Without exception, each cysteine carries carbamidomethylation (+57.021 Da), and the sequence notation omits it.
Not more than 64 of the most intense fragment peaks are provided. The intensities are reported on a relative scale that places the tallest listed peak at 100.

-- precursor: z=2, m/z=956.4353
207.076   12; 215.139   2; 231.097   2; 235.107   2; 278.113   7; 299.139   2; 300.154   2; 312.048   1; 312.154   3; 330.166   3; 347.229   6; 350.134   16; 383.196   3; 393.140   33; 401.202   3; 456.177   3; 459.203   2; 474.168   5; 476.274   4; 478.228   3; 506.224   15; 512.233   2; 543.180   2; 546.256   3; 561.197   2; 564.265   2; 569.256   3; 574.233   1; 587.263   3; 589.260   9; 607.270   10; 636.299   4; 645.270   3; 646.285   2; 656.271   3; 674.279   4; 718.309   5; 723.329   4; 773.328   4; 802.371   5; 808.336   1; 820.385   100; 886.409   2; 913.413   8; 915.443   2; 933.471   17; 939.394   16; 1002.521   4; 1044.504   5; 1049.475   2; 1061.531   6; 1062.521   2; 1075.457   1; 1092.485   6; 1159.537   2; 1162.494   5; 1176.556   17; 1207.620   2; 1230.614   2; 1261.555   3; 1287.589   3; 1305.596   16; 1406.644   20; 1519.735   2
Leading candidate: (carb)-YADLTEDQLPSCESLK [0.99]
Modifications: carbamylation on the N-terminus | Formula: C80H126N20O32S | Theoretical neutral mass: 1910.8568 Da | Bonds covered: 13 of 15 | Taxon: Homo sapiens | Order not fixed by the main ion series: S14-K16
Ions assigned: 207.076 is b(1) | 215.139 is internal-LT | 231.097 is internal-TE | 278.113 is b(2) | 300.154 is internal-ADL | 312.154 is internal-DLT-H2O | 330.166 is internal-DLT | 347.229 is y(3) | 393.140 is b(3) | 401.202 is internal-ADLT | 474.168 is internal-PSCE | 476.274 is y(4) | 478.228 is a(4) | 506.224 is b(4) | 561.197 is internal-PSCES | 589.260 is b(5)-H2O | 607.270 is b(5) | 636.299 is y(5) | 674.279 is internal-PSCESL | 718.309 is b(6)-H2O | 723.329 is y(6) | 802.371 is y(7)-H2O | 820.385 is y(7) | 933.471 is y(8) | 1044.504 is y(9)-NH3 | 1061.531 is y(9) | 1075.457 is b(9)-NH3 | 1092.485 is b(9) | 1159.537 is y(10)-NH3 | 1176.556 is y(10) | 1287.589 is y(11)-H2O | 1305.596 is y(11) | 1406.644 is y(12) | 1519.735 is y(13)

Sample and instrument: The sample originates from Homo sapiens. Conditions of this sample: material: cell lysate tryptic digest; method: 1D RP UHPLC-MS/MS, 480 min gradient. The digesting enzyme was trypsin. MS2 fragmentation method: HCD.